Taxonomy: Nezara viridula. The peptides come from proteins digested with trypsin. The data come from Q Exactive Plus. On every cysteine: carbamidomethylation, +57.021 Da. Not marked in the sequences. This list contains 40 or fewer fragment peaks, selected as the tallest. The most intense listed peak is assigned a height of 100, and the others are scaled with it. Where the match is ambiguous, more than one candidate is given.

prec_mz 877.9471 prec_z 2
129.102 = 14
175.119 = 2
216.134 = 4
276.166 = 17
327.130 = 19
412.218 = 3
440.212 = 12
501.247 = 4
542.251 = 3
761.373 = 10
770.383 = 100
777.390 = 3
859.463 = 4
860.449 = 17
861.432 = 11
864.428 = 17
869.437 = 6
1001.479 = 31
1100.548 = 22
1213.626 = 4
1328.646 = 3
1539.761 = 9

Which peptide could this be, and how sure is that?
SKPNDIVHSCVLETR
Reliability: confident

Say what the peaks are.
mz,ion
175.119,y1
216.134,b2
276.166,y2
327.130,internal PND
440.212,internal PNDI
501.247,y8(2+)
542.251,b5
761.373,y13-H2O(2+)
770.383,y13(2+)
777.390,y6
864.428,y7
869.437,p-NH3(2+)
1001.479,y8
1100.548,y9
1213.626,y10
1328.646,y11
1539.761,y13

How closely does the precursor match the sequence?
The m/z calculates to 877.9463, so the error is +0.9 ppm.